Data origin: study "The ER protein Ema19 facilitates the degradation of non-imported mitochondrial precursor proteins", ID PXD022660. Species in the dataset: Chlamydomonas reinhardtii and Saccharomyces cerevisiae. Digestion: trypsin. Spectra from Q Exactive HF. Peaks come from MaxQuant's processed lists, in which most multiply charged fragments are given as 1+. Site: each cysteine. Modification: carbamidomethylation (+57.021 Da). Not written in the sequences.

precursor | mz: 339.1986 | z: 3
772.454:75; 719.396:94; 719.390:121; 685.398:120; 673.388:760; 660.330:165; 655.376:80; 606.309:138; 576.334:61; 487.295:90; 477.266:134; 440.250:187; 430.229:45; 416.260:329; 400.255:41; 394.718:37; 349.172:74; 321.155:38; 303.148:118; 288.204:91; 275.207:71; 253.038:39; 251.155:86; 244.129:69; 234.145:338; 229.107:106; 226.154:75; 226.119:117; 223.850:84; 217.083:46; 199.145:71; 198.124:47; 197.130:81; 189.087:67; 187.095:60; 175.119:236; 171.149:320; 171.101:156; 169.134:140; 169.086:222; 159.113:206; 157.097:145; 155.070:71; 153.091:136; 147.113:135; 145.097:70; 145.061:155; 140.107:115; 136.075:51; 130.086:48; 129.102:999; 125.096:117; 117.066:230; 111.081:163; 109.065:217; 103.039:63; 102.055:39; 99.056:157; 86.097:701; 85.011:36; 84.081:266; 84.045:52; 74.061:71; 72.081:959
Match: GSVVPVKDSK
Assignment confidence: confident, 99%
Calculated mass: 1014.5710 Da | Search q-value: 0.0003 | Taxon: Saccharomyces cerevisiae | Order not fixed by the main ion series: G1-S2
Labelled peaks: y1-H2O (129.102), V immonium (72.081), y6 (673.388), y2 (234.145), K-NH3 immonium (84.081), a2 (117.066), b5 (440.250), b2 (145.061), y1 (147.113), y4 (477.266), b3-H2O (226.119), y6-H2O (655.376), y7 (772.454), y3 (349.172), y1²⁺ (74.061), b3 (244.129), y5 (576.334), y1-NH3 (130.086), internal VKDS (430.229)